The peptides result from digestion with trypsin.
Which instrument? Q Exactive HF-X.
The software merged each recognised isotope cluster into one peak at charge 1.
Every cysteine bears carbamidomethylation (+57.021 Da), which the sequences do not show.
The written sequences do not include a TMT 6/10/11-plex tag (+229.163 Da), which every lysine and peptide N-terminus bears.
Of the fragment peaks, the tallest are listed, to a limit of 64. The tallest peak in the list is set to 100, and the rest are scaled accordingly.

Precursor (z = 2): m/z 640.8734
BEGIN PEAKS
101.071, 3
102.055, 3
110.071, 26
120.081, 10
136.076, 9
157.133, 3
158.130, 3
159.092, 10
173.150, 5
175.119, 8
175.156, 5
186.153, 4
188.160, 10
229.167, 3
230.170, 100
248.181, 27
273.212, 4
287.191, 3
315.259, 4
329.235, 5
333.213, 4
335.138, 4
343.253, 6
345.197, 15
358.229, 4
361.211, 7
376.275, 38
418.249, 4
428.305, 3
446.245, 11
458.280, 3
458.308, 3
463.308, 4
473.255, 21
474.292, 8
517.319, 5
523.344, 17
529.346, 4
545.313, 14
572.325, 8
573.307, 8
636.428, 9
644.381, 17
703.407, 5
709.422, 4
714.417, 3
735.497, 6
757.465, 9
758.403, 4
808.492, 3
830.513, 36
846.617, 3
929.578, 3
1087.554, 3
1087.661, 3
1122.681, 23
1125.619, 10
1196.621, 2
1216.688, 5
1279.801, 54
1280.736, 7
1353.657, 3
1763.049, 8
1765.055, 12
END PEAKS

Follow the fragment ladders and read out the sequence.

The precursor at m/z 640.8734 with charge 2+ has a neutral mass of 1279.732 Da.

For the y series, read from the C-terminus and start from water plus a proton (19.018):
y1 376.275: +357.257 = K(+229.16)
y2 523.344: +147.069 = F
y3 709.422: +186.078 = W
y4 808.492: +99.070 = V
Last y -> MH+ (whole peptide): 472.25 = a gap that fits D + Q, or E + N, or G + W, after taking off the terminal +229.16 (order open)

Reading from the N-terminal end, the b series starts at a proton (1.007):
b1 287.191: +286.184 = G with the terminal +229.16
b2 358.229: +71.038 = A
b3 473.255: +115.026 = D
b4 572.325: +99.070 = V
b5 758.403: +186.078 = W
From the final b ion to the full peptide (MH+, water subtracted): 504.33 = a gap that fits F + K(+229.16) (order open)

GADVWFK is the matched peptide, and its calculated mass is 1279.733 Da.

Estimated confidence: confident, 99%
Interpreted peaks: y(1) 376.275, y(2) 523.344, y(3) 709.422, y(4) 808.492, b(1) 287.191, b(2) 358.229, b(3) 473.255, b(4) 572.325, b(5) 758.403, precursor 1280.736, Imm-F 120.081, Imm-W 159.092, tag ion 230.170